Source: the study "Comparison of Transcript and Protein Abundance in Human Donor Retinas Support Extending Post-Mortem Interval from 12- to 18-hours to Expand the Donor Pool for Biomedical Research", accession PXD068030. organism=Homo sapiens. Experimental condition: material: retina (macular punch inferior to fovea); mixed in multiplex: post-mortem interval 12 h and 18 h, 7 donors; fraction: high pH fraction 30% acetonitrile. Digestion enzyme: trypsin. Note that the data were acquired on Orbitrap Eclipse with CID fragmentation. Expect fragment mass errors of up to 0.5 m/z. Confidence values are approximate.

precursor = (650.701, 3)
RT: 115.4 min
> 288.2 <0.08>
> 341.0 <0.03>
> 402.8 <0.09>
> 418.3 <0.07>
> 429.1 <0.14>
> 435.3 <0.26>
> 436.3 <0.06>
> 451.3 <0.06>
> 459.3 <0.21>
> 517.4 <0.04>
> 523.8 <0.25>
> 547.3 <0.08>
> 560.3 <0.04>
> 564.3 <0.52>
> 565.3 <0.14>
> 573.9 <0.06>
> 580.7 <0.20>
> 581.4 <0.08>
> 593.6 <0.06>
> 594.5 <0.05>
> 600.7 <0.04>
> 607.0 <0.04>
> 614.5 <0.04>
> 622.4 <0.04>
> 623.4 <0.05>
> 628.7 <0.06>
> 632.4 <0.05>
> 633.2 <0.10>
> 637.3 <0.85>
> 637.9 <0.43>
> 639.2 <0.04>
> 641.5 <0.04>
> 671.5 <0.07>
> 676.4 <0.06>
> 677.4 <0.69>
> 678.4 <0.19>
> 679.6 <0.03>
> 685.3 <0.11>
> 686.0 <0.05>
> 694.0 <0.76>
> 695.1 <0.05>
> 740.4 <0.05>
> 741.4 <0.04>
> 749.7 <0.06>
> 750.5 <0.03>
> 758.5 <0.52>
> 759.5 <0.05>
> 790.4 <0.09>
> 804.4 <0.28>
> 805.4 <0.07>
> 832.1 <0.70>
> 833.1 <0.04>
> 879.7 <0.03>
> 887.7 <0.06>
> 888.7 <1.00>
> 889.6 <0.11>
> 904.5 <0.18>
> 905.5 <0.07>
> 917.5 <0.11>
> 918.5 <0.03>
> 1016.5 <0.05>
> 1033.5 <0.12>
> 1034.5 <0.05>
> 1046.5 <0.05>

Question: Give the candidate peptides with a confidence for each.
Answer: [TMTpro]-LEEQLENLIEFIR
Confidence: very strong, 99%

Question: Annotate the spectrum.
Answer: y2+ = 288.2, b4++ = 402.8, b1+ = 418.3, y3+ = 435.3, y3+ isotope = 436.3, b5++ = 459.3, y8++ = 517.4, b6++ = 523.8, b2+ = 547.3, y4+ = 564.3, y4+ isotope = 565.3, y9++ = 573.9, b7++ = 580.7, b8++ = 637.3, y10++ = 637.9, b3+ = 676.4, y5+ = 677.4, y5+ isotope = 678.4, b9++ = 694.0, b10++ = 758.5, y6+ = 790.4, b4+ = 804.4, b4+ isotope = 805.4, b11++ = 832.1, b12++ = 888.7, y7+ = 904.5, y7+ isotope = 905.5, b5+ = 917.5, b5+ isotope = 918.5, y8-NH3+ = 1016.5, y8+ = 1033.5, y8+ isotope = 1034.5, b6+ = 1046.5